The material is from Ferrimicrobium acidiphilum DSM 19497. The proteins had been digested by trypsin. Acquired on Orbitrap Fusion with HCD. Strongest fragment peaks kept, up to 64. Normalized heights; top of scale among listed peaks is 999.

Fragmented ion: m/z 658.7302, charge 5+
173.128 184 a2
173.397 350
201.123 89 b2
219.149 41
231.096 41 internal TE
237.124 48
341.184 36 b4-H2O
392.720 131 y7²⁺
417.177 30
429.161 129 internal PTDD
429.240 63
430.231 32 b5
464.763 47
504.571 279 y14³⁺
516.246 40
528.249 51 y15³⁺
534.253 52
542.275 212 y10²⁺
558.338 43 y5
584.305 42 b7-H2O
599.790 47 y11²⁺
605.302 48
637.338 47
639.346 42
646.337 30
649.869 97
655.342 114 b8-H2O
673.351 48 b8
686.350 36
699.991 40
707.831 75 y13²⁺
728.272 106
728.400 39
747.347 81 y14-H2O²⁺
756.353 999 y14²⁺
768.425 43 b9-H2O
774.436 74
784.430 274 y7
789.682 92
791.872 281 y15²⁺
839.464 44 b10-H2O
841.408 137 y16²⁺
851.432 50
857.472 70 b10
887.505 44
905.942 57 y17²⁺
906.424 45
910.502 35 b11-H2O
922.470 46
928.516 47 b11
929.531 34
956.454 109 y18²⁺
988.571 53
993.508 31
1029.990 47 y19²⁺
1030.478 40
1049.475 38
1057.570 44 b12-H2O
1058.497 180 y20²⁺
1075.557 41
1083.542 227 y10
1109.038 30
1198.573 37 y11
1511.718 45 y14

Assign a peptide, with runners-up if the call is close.
SLSAAATAIAAFVGFTEVAPTDDPSDPEGTKPR (firm, 99%)